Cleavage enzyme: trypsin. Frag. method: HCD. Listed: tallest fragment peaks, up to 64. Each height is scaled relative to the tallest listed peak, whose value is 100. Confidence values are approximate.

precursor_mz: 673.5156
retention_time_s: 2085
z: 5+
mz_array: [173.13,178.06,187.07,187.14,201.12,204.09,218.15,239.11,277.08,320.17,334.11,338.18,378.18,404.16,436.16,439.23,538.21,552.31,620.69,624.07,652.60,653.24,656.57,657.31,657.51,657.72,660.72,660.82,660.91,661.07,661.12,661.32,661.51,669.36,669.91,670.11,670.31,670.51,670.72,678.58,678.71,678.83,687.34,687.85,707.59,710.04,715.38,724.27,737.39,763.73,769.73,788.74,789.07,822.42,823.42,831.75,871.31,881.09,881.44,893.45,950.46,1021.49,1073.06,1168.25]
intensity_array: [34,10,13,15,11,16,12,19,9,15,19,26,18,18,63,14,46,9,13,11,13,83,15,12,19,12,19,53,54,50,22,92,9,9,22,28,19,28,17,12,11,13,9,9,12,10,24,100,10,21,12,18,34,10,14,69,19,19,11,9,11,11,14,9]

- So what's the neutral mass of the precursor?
  Multiplying (m/z − 1.00728) by 5 gives a neutral mass of 3362.542 Da.

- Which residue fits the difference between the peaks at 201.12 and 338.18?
  The gap equals 137.06 and corresponds to histidine (H), which has a residue mass of 137.06.

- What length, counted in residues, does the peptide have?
  It has 29 residues.

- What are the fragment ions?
  218.15 -> y2; 378.18 -> y3; 538.21 -> y4; 653.24 -> y5; 724.27 -> y6; 871.31 -> y7; 436.16 -> y7^2+; 201.12 -> b2; 338.18 -> b3; 439.23 -> b4; 552.31 -> b5; 687.34 -> b12^2+; 715.38 -> b19^3+; 769.73 -> b20^3+; 788.74 -> b21^3+; 831.75 -> b22^3+; 404.16 -> y7-CH4SO^2+; 320.17 -> b3-H2O; 678.83 -> b12-NH3^2+; 173.13 -> a2; 660.72 -> p-CH4SO^5+; 669.91 -> p-H2O^5+; 670.11 -> p-NH3^5+; 187.07 -> int. GE; 239.11 -> int. HT; 277.08 -> int. EM[+15.9949]; 334.11 -> int. GEM[+15.9949]; 660.91 -> p-CH4SO^5+ M+1; 670.31 -> p-NH3^5+ M+1; 670.51 -> p-NH3^5+ M+2; 670.72 -> p-NH3^5+ M+3; 687.85 -> b12^2+ M+1; 789.07 -> b21^3+ M+1

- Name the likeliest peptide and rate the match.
  - SLHTLFGDKLC[+57.0215]TVATLRETYGEM[+15.9949]ADC[+57.0215]C[+57.0215]AK (99%)